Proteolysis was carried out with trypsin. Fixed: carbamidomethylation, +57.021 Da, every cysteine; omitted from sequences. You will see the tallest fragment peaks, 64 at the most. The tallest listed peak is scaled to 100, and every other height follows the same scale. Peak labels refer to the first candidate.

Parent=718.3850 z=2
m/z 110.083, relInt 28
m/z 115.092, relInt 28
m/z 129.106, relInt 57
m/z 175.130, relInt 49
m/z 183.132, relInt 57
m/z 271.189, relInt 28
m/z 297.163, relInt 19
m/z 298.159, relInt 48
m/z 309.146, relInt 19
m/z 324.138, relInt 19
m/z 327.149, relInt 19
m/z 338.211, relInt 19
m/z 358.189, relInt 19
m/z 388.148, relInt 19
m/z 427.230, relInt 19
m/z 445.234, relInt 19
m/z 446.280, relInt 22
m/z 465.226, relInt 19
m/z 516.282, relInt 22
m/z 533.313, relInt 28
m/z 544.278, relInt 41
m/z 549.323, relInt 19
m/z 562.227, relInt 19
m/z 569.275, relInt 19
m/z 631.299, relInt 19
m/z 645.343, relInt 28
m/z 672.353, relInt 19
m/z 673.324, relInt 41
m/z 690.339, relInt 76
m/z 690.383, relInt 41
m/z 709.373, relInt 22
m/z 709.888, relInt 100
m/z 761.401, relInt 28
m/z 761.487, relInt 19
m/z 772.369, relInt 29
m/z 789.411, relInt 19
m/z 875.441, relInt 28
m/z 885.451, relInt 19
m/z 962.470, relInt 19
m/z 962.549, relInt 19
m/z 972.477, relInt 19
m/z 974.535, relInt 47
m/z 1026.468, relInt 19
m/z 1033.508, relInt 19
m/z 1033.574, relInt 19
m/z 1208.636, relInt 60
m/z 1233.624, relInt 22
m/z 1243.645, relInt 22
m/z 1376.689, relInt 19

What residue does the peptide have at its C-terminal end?
It is arginine (R).

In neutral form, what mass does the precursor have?
By the relation M = (m/z − 1.00728) × 2, M is 1434.755 Da.

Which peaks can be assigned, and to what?
446.28 [y_4], 533.31 [y_5], 875.44 [y_8], 974.54 [y_9], 1208.64 [y_11], 789.41 [b_7], 516.28 [y_5-NH3], 297.16 [b_3-H2O], 298.16 [b_3-NH3], 544.28 [b_5-NH3], 672.35 [b_6-H2O], 673.32 [b_6-NH3], 885.45 [b_8-H2O], 972.48 [b_9-H2O], 1243.65 [b_12-H2O], 709.37 [parent-H2O++], 709.89 [parent-NH3++]

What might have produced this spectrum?
RASFVEVNSASLR, strong, 95%

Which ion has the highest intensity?
Assignment for m/z 709.888: parent-NH3++, i.e. the whole peptide after loss of ammonia.

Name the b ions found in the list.
b7.

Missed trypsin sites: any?
The number of missed sites is 1: after R1.

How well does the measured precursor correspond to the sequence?
That is an error of -1.7 ppm, since the calculated m/z is 718.3862.